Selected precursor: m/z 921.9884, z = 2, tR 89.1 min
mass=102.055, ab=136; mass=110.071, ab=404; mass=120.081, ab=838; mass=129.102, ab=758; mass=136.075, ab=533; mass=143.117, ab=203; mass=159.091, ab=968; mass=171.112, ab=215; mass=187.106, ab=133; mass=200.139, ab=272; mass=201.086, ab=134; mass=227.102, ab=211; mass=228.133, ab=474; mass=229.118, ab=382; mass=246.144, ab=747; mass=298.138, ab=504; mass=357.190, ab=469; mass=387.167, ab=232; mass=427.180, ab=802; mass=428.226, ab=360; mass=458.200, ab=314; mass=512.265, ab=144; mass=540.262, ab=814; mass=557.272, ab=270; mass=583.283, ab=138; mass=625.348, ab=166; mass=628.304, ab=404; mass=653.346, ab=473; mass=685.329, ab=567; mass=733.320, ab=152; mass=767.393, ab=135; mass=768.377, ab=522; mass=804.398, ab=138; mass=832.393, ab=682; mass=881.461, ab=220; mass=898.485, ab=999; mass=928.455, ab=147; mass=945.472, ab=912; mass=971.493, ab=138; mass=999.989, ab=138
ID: AVWAEAGFLPEAELLNL - 0.99
Error: +3.2 ppm | Explained intensity: 77% | Protein: Transketolase (Tkt, P40142) | Location: 84-100 | Organism: Mus musculus | Observed mass: 1841.962 Da
Annotated peaks:
mass=102.055, ab=136, label=immonium E; mass=110.071, ab=404, label=none; mass=120.081, ab=838, label=immonium F; mass=129.102, ab=758, label=none; mass=136.075, ab=533, label=none; mass=143.117, ab=203, label=a2; mass=159.091, ab=968, label=immonium W; mass=171.112, ab=215, label=b2; mass=187.106, ab=133, label=none; mass=200.139, ab=272, label=none; mass=201.086, ab=134, label=int AE; mass=227.102, ab=211, label=int PE; mass=228.133, ab=474, label=y2-H2O; mass=229.118, ab=382, label=y2-NH3; mass=246.144, ab=747, label=y2; mass=298.138, ab=504, label=int PEA; mass=357.190, ab=469, label=b3; mass=387.167, ab=232, label=int WAE; mass=427.180, ab=802, label=int PEAE; mass=428.226, ab=360, label=b4; mass=458.200, ab=314, label=int WAEA; mass=512.265, ab=144, label=none; mass=540.262, ab=814, label=int PEAEL; mass=557.272, ab=270, label=b5; mass=583.283, ab=138, label=none; mass=625.348, ab=166, label=none; mass=628.304, ab=404, label=b6; mass=653.346, ab=473, label=int PEAELL; mass=685.329, ab=567, label=b7; mass=733.320, ab=152, label=none; mass=767.393, ab=135, label=none; mass=768.377, ab=522, label=none; mass=804.398, ab=138, label=a8; mass=832.393, ab=682, label=b8; mass=881.461, ab=220, label=y8-NH3; mass=898.485, ab=999, label=y8; mass=928.455, ab=147, label=none; mass=945.472, ab=912, label=b9; mass=971.493, ab=138, label=none; mass=999.989, ab=138, label=none

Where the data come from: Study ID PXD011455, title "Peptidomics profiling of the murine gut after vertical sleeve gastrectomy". The origin of the sample is Mus musculus. Sample details: extract: 80% acetonitrile supernatant, HLB solid phase extraction, reduced and alkylated peptides. Undigested sample; no protease applied. Instrument of acquisition: Q Exactive.